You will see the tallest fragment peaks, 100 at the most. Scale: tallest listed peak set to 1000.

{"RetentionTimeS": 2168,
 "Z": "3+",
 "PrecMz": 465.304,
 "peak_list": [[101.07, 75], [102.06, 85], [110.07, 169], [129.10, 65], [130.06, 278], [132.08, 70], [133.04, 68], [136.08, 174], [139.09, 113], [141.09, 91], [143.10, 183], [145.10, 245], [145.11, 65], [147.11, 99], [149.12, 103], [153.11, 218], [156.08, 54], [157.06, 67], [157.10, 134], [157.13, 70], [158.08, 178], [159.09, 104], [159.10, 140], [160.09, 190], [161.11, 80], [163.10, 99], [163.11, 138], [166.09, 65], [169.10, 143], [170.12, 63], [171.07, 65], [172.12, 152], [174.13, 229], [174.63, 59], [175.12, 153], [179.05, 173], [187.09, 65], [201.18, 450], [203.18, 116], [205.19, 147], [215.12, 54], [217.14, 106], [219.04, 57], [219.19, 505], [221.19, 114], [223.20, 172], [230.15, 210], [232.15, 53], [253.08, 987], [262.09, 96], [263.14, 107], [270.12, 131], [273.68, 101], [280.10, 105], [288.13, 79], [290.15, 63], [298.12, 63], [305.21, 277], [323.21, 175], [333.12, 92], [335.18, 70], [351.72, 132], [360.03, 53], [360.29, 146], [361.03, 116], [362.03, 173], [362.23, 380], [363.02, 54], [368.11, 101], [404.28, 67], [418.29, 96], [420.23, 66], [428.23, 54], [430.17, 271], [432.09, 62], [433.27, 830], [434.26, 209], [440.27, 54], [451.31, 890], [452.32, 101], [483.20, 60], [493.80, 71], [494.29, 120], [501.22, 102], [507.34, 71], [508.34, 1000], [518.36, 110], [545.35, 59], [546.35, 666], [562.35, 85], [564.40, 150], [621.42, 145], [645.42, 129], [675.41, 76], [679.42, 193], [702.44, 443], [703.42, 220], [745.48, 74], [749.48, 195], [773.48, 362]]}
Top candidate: [iTRAQ8plex]-QLVGALGK[iTRAQ8plex]
Est. probability: 99%
Modifications: an iTRAQ 8-plex tag on the N-terminus and an iTRAQ 8-plex tag on K8 | Share of listed intensity explained: 30% | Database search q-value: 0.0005 | From protein: Putative epoxide hydrolase 4 (C7M84_014807, A0A3R7PHY9) | Residues: 142-149 | Protein's organism: Penaeus vannamei | Observed mass: 1392.890 Da
Marked peaks:
y2 508.34
y1 451.31
b1 433.27
b2 546.35
b4 702.44
b5 773.48
intact tag 305.21
y5 749.48
y3 621.42
b3 645.42
a2 518.36
Q immonium 101.07
a5 745.48

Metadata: Organism: Penaeus vannamei. Recorded for this sample: material: hepatopancreas; treatment: white spot syndrome virus infection; time: 12 h post infection. The digestion used trypsin. Spectra from Q Exactive HF.